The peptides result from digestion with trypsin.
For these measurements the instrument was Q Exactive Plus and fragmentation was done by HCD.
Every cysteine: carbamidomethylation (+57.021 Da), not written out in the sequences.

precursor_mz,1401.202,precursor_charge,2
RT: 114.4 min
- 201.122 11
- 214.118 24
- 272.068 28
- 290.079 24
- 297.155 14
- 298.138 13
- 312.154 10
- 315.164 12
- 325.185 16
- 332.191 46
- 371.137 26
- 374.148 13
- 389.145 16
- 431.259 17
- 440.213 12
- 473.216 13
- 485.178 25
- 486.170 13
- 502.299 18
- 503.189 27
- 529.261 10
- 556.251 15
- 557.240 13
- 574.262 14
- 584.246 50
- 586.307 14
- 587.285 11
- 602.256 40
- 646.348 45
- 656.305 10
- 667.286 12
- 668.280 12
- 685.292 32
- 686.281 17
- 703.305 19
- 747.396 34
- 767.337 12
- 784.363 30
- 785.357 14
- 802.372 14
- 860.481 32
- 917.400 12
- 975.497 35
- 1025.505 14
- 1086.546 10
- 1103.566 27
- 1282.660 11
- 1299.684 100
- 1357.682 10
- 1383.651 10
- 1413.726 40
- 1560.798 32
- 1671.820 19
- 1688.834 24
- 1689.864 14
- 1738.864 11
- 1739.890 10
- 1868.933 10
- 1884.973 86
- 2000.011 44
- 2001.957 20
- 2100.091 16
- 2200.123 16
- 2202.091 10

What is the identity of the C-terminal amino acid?
K = lysine.

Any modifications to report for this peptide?
Yes, it has deamidation on N17.

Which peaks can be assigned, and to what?
int(VT) = 201.12, int(VN) = 214.12, b2-18 = 272.07, b2 = 290.08, int(VDP) = 312.15, y3-17 = 315.16, int(PVQ) = 325.19, y3 = 332.19, b3-18 = 371.14, int(CVN) = 374.15, b3 = 389.15, y4 = 431.26, int(DPVQ) = 440.21, int(CVNV) = 473.22, b4-18 = 485.18, y5 = 502.30, b4 = 503.19, a5 = 574.26, b5-18 = 584.25, b5 = 602.26, y7 = 646.35, b6-18 = 685.29, b6-17 = 686.28, b6 = 703.31, y8 = 747.40, b7-18 = 784.36, b7 = 802.37, y9 = 860.48, b8 = 917.40, y10 = 975.50, y11-17 = 1086.55, y11 = 1103.57, y13-17 = 1282.66, y13 = 1299.68, y14 = 1413.73, y15 = 1560.80, y16-17 = 1671.82, y16 = 1688.83, y18 = 1884.97, y19 = 2000.01, y21 = 2200.12

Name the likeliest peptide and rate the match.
{"ECVNVTVDPVQFNPVQN(+0.98)LTGSAVGQK": "very likely"}

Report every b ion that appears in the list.
b2, b3, b4, b5, b6, b7 and b8.

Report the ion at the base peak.
The signal at m/z 1299.684 corresponds to y13, namely the last 13 residues (PVQNLTGSAVGQK), charge 1+.

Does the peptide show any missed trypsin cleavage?
Zero missed sites.

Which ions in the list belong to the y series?
y3, y4, y5, y7, y8, y9, y10, y11, y13, y14, y15, y16, y18, y19 and y21.